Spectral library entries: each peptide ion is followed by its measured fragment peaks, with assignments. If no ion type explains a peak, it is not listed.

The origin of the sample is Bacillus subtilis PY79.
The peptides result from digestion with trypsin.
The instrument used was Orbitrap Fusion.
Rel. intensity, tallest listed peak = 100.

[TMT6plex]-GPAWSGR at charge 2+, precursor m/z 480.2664
959.528 ... 100 p, 230.171 ... 46 cleaved tag, 455.283 ... 28 b3, 613.368 ... 17 a4,
175.119 ... 16 y1, 641.363 ... 14 b4, 427.288 ... 11 a3, 673.343 ... 10 y6,
287.192 ... 10 b1, 158.093 ... 10 y1-NH3, 728.396 ... 9 b5, 302.146 ... 5 y3-NH3,
215.114 ... 4 y2-NH3, 259.197 ... 4 a1, 505.253 ... 4 y4, 700.401 ... 4 a5,
488.227 ... 3 y4-NH3, 319.173 ... 3 y3, 232.141 ... 3 y2, 576.290 ... 3 y5,
112.087 ... 3 immonium R-NH3, 710.383 ... 2 b5-H2O, 656.318 ... 2 y6-NH3, 384.246 ... 1 b2
Confidence: 0.99

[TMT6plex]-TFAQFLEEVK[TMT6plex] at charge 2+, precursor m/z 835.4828
230.171 ... 100 cleaved tag, 1669.970 ... 62 p, 677.386 ... 56 b4, 376.278 ... 52 y1,
824.457 ... 37 b5, 549.327 ... 34 b3, 1066.586 ... 31 b7, 478.289 ... 31 b2,
475.346 ... 28 y2, 331.219 ... 24 b1, 604.391 ... 21 y3, 846.521 ... 20 y5,
1195.631 ... 19 b8, 733.435 ... 18 y4, 120.081 ... 18 immonium F, 993.588 ... 17 y6,
937.542 ... 17 b6, 649.391 ... 15 a4, 303.224 ... 13 a1, 796.463 ... 12 a5,
450.294 ... 11 a2, 521.331 ... 10 a3, 1192.682 ... 9 y8, 1339.752 ... 7 y9,
1294.703 ... 7 b9, 347.174 ... 6 int(FAQ), 586.377 ... 5 y3-H2O, 826.977 ... 5 p-NH3++,
101.071 ... 4 immonium Q, 1121.655 ... 4 y7, 1104.629 ... 4 y7-NH3, 261.161 ... 3 int(FL)
Confidence: 0.99

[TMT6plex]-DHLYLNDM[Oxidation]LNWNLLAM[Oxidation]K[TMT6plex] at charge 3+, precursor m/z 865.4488
230.170 ... 100 cleaved tag, 1100.559 ... 92 b7, 376.276 ... 71 y1, 758.405 ... 69 b4,
530.352 ... 64 y3-CH4SO, 345.198 ... 54 b1, 595.342 ... 53 b3, 482.257 ... 52 b2,
643.436 ... 47 y4-CH4SO, 459.314 ... 37 y2-CH4SO, 871.489 ... 36 b5, 110.071 ... 30 immonium H,
136.076 ... 29 immonium Y, 159.092 ... 27 immonium W, 1247.596 ... 25 b8, 594.349 ... 23 y3,
756.521 ... 18 y5-CH4SO, 870.563 ... 18 y6-CH4SO, 1183.595 ... 16 b8-CH4SO, 985.531 ... 14 b6,
730.412 ... 14 a4, 707.434 ... 13 y4, 542.271 ... 10 b7-NH3++, 567.346 ... 10 a3,
298.175 ... 9 b3++, 523.312 ... 9 y2, 1056.648 ... 8 y7-CH4SO, 493.270 ... 8 b6++,
377.113 ... 6 int(NDM[Oxidation]), 843.494 ... 5 a5, 454.263 ... 5 a2, 820.516 ... 5 y5,
343.162 ... 5 int(LND), 934.567 ... 5 y6, 615.789 ... 5 b8-NH3++, 490.197 ... 4 int(LNDM[Oxidation]),
414.214 ... 4 int(HLY), 1170.684 ... 3 y8-CH4SO, 740.395 ... 3 b4-H2O, 1296.682 ... 3 b9-CH4SO
Confidence: 0.90